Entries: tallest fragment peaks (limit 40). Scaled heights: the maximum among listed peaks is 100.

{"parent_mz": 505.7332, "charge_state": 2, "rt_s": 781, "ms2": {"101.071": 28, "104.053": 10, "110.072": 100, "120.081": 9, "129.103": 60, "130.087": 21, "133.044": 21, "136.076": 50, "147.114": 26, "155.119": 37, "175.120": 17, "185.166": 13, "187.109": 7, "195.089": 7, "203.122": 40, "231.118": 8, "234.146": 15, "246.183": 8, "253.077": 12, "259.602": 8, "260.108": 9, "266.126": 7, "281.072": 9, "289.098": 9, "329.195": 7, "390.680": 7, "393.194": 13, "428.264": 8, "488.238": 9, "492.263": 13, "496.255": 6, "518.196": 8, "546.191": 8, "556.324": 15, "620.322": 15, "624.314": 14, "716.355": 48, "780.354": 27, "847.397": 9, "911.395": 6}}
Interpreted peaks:
  175.120 y(1)
  393.194 y(3)
  492.263 y(4)
  620.322 y(5)
  780.354 y(6)
  390.680 y(6)(2+)
  911.395 y(7)
  231.118 b(2)
  329.195 y(3)-64
  428.264 y(4)-64
  556.324 y(5)-64
  716.355 y(6)-64
  847.397 y(7)-64
  203.122 a(2)
  101.071 immonium Q
  104.053 immonium M
  133.044 immonium C(cam)
Best hit: VMC[Carbamidomethyl]QVAM[Oxidation]R
Reliability: confident, 99%
Close rivals: none in contention
Modifications: carbamidomethylation on C3 and oxidation on M7 | Precursor mass error: +1.1 ppm | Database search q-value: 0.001 | Source protein: Alpha-1B-glycoprotein (A1bg, Q19LI2) | Position in protein: 151-158 | Species: Mus musculus | Measured neutral mass: 1009.452 Da | Order taken from the database: A6-M7

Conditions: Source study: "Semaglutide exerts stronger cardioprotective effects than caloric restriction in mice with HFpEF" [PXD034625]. The sample material stems from Mus musculus. Aged female mice were fed a high-fat diet with angiotensin II infusion to model HFpEF, then treated with semaglutide, vehicle or pair feeding, and compared with chow controls. Left ventricle and plasma proteomes were measured. Digestion: trypsin. Fragmentation: HCD.